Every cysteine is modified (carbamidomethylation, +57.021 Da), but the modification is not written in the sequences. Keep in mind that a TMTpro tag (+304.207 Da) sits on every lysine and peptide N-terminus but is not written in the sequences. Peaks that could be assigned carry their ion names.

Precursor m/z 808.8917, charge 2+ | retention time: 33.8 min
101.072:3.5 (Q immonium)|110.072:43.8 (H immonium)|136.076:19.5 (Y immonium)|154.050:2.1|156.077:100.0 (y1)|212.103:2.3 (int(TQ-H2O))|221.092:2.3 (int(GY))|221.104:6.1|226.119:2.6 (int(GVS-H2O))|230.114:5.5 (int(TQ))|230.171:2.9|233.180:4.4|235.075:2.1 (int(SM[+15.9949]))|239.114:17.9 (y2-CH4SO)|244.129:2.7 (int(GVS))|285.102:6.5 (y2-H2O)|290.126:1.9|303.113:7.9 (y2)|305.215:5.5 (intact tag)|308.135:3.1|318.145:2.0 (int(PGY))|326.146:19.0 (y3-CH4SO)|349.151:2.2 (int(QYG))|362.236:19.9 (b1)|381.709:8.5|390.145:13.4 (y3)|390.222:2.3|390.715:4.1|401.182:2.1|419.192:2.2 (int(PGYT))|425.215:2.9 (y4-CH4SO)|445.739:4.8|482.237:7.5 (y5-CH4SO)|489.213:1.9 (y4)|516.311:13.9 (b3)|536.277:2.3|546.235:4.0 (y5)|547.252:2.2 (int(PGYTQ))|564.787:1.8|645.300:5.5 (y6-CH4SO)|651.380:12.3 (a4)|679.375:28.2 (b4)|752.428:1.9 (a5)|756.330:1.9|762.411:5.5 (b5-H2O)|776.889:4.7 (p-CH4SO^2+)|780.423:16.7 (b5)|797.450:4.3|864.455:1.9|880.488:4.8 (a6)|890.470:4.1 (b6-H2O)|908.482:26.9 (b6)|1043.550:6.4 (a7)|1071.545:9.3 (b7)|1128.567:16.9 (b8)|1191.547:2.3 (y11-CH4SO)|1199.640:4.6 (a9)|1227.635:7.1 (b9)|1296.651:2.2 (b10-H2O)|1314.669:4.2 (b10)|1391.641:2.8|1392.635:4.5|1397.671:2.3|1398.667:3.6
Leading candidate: GPGYTQYGVSM[+15.9949]H (confidence 99%)
Calculated mass: 1615.7625 Da
Mass error: +3.9 ppm
Share of listed intensity explained: 88%
Bond coverage: 10 of 11
Taxon: Homo sapiens
Observed mass: 1615.769 Da

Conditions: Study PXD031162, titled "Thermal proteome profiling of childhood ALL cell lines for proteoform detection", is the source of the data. Taxonomy: Homo sapiens. The sample: material: cells; health: childhood B cell precursor acute lymphoblastic leukemia; extract: soluble protein after heat treatment; fraction: 55. Proteolytic enzyme: trypsin. How were the spectra acquired? On Q Exactive HF, using HCD.